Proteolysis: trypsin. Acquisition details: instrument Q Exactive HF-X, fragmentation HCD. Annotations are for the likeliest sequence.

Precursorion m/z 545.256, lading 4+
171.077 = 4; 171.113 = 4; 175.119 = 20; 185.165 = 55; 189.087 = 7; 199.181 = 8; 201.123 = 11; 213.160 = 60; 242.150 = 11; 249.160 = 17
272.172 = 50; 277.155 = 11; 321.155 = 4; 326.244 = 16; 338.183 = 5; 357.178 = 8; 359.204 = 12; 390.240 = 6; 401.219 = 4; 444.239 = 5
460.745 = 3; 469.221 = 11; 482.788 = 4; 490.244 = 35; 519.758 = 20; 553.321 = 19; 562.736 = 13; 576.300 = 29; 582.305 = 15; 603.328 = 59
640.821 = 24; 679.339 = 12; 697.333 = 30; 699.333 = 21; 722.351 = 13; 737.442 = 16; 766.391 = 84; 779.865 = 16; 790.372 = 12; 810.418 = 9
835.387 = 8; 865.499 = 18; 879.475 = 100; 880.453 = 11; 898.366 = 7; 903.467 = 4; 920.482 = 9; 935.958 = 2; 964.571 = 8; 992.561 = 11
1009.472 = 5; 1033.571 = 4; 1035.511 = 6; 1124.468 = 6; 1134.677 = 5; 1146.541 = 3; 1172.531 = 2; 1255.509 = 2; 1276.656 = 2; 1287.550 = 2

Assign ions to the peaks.
y1 (175.12), y2 (338.18), y3 (469.22), y4 (582.31), y5 (697.33), y6 (810.42), y10++ (640.82), b7 (898.37), b9 (1124.47), b9++ (562.74), b10 (1255.51), y2-NH3 (321.16)

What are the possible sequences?
MKEHQEDPEMLIDLMYR (confidence 99%)

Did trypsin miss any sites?
1 altogether: after K2.

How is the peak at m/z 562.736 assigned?
m/z: 562.736 | Ion: b9++ | Description: the first 9 residues (MKEHQEDPE), charge 2+

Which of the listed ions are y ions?
y1, y2, y3, y4, y5, y6 and y10.